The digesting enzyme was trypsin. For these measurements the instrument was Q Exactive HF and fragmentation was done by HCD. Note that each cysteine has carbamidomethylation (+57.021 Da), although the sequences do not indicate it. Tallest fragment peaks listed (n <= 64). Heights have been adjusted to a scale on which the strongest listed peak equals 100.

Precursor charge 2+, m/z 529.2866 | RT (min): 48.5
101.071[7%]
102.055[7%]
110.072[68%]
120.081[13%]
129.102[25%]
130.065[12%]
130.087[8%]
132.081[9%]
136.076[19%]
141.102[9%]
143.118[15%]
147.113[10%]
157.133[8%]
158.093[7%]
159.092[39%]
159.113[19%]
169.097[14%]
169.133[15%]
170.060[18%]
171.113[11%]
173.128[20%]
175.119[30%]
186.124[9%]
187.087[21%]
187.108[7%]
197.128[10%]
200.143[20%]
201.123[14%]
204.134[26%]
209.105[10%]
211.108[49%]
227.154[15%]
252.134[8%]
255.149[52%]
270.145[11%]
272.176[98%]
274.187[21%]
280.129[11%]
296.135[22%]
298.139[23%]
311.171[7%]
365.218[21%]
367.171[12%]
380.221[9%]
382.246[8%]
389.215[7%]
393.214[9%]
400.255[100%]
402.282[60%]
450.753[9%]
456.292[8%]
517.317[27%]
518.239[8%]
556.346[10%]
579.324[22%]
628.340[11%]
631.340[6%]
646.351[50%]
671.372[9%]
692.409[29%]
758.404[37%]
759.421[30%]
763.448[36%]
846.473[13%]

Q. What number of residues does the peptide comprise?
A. 10 amino acid residues.

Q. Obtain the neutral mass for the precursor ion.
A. That works out to 1056.559 Da: (m/z − 1.00728) × 2.

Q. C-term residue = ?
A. K = lysine.

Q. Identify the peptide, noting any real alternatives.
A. WISN(+0.98)GVPVGK - 99%

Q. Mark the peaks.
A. 147.113: y1, 204.134: y2, 400.255: y4, 556.346: y6, 671.372: y7, 758.404: y8, 129.102: y1-18, 130.087: y1-17, 186.124: y2-18, 187.108: y2-17, 382.246: y4-18, 272.176: a2, 159.092: immonium W

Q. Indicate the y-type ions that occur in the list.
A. y1, y2, y4, y6, y7 and y8.

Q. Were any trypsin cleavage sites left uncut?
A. Missed cleavages: none.

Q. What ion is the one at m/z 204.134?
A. The ion y2 accounts for m/z 204.134: the last 2 residues (GK), charge 1+.

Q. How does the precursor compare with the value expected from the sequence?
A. The computed m/z is 529.2875; the error is therefore -1.7 ppm.